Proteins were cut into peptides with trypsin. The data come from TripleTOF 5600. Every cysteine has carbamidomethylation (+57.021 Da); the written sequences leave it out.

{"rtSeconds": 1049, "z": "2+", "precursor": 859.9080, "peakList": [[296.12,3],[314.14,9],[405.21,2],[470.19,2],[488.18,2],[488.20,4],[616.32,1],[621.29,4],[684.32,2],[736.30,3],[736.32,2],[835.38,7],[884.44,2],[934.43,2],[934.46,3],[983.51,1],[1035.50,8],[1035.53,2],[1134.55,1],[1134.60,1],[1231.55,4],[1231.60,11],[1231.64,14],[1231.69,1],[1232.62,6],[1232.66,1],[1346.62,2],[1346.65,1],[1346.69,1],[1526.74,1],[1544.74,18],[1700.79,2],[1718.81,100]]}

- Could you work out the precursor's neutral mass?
  Take the m/z, subtract 1.00728, multiply what remains by 2, and you get 1717.801 Da.

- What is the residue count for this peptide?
  16 residues.

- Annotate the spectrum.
  405.21 (y3+ +TER), 621.29 (y5+ +TD), 736.30 (y6+ +D), 835.38 (y7+ +V), 934.46 (y8+ +V), 1035.50 (y9+ +T), 1134.55 (y10+ +V), 1231.60 (y11+ +P), 616.32 (y11++), 1346.65 (y12+ +D), 488.20 (b5+), 684.32 (b7+ +PV), 884.44 (b9+ +TV), 983.51 (b10+ +V), 470.19 (b5-H2O+), 1718.81 (precursor+), 296.12 (internal PTD-H2O), 314.14 (internal PTD), 1232.62 (y11+ isotope)

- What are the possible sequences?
  SSPTDPVTVVDTDTER (confidence 0.99)